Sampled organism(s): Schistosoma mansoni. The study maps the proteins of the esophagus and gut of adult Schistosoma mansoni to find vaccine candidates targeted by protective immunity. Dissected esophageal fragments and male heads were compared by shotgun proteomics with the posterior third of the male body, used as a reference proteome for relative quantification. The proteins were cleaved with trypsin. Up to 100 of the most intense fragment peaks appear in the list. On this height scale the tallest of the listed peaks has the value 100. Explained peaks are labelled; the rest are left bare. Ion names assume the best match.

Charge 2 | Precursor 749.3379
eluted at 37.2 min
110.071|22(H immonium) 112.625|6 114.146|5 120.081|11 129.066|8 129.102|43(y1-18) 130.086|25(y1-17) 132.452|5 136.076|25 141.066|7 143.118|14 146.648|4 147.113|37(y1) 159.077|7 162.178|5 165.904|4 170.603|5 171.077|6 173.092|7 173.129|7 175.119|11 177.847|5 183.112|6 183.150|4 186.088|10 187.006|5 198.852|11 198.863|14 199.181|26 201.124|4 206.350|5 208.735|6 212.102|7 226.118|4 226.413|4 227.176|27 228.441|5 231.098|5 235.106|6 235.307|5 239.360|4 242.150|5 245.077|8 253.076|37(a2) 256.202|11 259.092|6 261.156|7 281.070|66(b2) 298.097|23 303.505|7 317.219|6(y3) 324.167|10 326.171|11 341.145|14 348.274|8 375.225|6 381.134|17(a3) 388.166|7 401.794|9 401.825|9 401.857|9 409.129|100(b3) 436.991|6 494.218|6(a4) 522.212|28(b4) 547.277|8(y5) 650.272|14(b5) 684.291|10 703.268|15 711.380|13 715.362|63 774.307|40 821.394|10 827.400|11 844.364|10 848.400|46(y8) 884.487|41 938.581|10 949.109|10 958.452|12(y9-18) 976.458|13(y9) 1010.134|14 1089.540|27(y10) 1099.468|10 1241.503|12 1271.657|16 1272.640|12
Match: C(+39.99)HQLQTEADDAVK, 75%
Precursor neutral mass: 1496.661 Da